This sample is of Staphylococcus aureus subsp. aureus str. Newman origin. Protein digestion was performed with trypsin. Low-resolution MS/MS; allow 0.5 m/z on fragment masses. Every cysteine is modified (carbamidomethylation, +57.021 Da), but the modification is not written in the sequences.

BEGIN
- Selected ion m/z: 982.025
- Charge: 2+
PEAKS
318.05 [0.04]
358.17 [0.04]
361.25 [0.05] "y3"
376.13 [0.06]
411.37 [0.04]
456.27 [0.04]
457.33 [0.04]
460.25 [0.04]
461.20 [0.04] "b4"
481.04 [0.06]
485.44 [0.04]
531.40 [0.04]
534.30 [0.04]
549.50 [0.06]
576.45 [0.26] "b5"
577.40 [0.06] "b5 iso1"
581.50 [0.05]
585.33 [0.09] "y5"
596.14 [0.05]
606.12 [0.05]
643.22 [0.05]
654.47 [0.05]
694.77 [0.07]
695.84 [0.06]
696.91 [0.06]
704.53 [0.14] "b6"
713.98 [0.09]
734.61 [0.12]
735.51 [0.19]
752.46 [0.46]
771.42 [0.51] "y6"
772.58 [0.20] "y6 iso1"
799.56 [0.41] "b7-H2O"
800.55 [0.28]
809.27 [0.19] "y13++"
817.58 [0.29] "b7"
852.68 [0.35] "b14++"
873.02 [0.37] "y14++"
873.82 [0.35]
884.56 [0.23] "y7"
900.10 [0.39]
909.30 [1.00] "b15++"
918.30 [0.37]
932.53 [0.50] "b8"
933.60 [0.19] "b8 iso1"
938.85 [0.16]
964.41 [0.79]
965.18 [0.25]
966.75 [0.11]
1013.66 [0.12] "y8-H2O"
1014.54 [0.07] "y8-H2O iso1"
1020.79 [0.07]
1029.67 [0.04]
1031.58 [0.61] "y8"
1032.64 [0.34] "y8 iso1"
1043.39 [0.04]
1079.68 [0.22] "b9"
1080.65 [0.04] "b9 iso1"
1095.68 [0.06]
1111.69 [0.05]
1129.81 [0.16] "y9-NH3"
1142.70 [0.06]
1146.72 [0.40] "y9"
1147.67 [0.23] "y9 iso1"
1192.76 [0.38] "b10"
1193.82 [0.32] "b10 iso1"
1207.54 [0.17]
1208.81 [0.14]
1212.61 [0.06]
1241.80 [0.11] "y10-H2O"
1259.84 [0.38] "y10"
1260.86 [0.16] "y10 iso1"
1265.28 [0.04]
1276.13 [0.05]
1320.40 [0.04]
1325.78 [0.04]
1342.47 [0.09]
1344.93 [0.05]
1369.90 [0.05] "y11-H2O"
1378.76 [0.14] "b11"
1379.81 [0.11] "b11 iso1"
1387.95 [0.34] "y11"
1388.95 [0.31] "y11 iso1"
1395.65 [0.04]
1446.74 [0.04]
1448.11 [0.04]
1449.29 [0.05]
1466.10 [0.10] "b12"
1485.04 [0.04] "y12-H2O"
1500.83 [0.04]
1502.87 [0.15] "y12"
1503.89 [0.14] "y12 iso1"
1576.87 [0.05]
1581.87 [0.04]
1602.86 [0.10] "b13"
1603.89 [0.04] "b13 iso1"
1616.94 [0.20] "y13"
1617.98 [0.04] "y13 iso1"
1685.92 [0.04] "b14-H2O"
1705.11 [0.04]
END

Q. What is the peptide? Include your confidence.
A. AFKNDKIDFIWSHTLK
How sure: secure, 99%

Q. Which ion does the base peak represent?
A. The annotation at m/z 909.30 is b15++, which stands for the first 15 residues (AFKNDKIDFIWSHTL), charge 2+.

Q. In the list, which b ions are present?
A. b4, b5, b6, b7, b8, b9, b10, b11, b12, b13, b14 and b15.

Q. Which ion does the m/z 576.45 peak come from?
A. mz=576.45; ion=b5; description=the first 5 residues (AFKND), charge 1+

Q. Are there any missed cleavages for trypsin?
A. The missed-cleavage count is 2, with no cut after K3 and K6.